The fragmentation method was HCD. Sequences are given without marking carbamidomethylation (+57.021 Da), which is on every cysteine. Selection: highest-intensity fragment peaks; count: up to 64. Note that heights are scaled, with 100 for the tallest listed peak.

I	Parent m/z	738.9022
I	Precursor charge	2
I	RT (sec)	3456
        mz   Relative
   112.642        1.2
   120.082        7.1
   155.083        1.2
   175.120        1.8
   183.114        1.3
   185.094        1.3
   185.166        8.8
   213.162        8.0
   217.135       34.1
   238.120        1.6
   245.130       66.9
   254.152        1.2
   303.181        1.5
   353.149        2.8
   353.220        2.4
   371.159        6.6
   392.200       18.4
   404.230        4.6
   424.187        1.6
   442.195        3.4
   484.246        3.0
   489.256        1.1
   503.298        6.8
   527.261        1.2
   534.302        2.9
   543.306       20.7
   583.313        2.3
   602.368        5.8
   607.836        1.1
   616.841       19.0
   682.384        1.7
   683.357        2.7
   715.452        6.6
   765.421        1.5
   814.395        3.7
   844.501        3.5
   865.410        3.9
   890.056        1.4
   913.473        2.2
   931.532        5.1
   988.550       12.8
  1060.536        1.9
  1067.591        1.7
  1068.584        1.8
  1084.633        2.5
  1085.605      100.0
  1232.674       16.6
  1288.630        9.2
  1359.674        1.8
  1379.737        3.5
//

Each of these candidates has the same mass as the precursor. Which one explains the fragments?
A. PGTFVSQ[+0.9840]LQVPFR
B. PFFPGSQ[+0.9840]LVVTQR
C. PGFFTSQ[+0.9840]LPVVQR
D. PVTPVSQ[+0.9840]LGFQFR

Candidate B, PFFPGSQ[+0.9840]LVVTQR. Matches (b and y ions) = 3 for A, 17 for B, 4 for C and 2 for D.

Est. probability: 99%
Peak labels: y1 = 175.120, y2 = 303.181, y3 = 404.230, y4 = 503.298, y5 = 602.368, y6 = 715.452, y7 = 844.501, y8 = 931.532, y9 = 988.550, y10 = 1085.605, y10++ = 543.306, y11 = 1232.674, y11++ = 616.841, y12 = 1379.737, b2 = 245.130, b3 = 392.200, b4 = 489.256, y10-H2O = 1067.591, y10-NH3 = 1068.584, y10-H2O++ = 534.302, y11-H2O++ = 607.836, a2 = 217.135, int PG = 155.083, int LV-CO = 185.166, int LV = 213.162, int PGSQ[+0.9840] = 371.159, int PGSQ[+0.9840]L = 484.246, int PGSQ[+0.9840]LV = 583.313, Imm-F = 120.082